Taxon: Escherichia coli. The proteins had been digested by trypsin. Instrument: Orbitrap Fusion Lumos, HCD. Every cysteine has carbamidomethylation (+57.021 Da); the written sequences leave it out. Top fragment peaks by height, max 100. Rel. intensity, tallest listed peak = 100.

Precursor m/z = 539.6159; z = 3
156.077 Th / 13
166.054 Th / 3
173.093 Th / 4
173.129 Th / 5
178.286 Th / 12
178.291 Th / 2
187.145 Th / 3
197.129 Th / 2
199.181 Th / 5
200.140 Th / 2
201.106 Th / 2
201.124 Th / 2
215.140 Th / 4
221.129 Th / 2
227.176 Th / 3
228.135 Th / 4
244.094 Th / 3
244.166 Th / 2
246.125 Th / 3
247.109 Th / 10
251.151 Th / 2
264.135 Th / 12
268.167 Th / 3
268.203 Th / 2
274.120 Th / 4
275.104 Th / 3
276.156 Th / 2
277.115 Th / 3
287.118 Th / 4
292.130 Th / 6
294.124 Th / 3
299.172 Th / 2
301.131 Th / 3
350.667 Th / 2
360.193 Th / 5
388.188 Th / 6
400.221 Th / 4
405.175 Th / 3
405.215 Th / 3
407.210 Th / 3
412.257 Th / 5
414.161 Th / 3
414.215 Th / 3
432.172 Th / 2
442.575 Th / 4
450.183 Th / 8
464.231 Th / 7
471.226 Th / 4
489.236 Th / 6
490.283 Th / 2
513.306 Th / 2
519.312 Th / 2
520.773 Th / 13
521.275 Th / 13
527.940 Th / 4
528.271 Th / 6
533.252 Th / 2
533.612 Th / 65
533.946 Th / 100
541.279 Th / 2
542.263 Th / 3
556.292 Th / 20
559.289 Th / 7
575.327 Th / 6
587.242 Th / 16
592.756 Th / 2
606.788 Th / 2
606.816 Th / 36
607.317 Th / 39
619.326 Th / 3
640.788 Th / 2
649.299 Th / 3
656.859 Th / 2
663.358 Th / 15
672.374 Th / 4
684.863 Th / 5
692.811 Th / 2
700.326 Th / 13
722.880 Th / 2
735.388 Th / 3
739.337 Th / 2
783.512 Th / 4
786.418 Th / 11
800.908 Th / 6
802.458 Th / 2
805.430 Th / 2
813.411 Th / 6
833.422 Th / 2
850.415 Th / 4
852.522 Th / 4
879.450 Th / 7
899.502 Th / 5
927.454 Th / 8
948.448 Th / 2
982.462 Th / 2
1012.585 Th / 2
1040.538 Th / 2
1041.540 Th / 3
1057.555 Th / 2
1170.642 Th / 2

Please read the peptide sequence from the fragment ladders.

Taking the precursor at m/z 539.6159 with its charge of 3+, we get a neutral mass of 1615.826 Da.

y ions, from the C-terminus, starting at water plus a proton (19.018):
y1 156.077: +137.059 = H
y2 287.118: +131.041 = M
y3 450.183: +163.065 = Y
y4 587.242: +137.059 = H
y5 700.326: +113.084 = L/I
y6 813.411: +113.085 = L/I
y7 927.454: +114.043 = N
y8 1040.538: +113.084 = L/I
Going from the last y ion to the whole peptide (MH+): 576.30 = an unresolved gap

Reading from the N-terminal end, the b series starts at a proton (1.007):
b2 292.130: +291.123 = tentatively Q + Y, order unknown
b3 405.215: +113.085 = L/I

Given the precursor mass, the b ion at 405.215 and the y ion at 1040.538 break bonds that are 172.09 apart: tentatively A + T, order unknown

These steps get as far as <291.123>L<172.09>LNLLHYMH, leaving the gaps open. I and L are not distinguished.

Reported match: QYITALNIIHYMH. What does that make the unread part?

QY weighs 291.122, for the gap of 291.123.
TA weighs 172.085, for the gap of 172.09.
Its calculated mass is 1615.818 Da, and the precursor gives 1615.826.

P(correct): 0.99
Marked peaks:
156.077 y1
173.093 int. TA
187.145 int. IT-CO
197.129 int. IT-H2O
199.181 int. II-CO
200.140 int. LN-CO
215.140 int. IT
227.176 int. II
228.135 int. LN
251.151 int. IH
264.135 a2
274.120 b2-H2O
275.104 b2-NH3
287.118 y2
292.130 b2
294.124 y4(2+)
299.172 int. ALN
301.131 int. HY
350.667 y5(2+)
388.188 b3-NH3
400.221 int. TALN
405.215 b3
407.210 y6(2+)
412.257 int. ALNI
414.215 int. IHY
432.172 y3-H2O
442.575 y11(3+)
450.183 y3
464.231 y7(2+)
489.236 b4-NH3
520.773 y8(2+)
521.275 y8(2+) isotope
533.612 p-H2O(3+)
533.946 p-H2O(3+) isotope
556.292 y9(2+)
559.289 b5-H2O
575.327 b10-H2O(2+)
587.242 y4
606.816 y10(2+)
607.317 y10(2+) isotope
656.859 b11-H2O(2+)
663.358 y11(2+)
672.374 b6-H2O
700.326 y5
786.418 b7-H2O
813.411 y6
899.502 b8-H2O
927.454 y7
1012.585 b9-H2O
1040.538 y8
1041.540 y8 isotope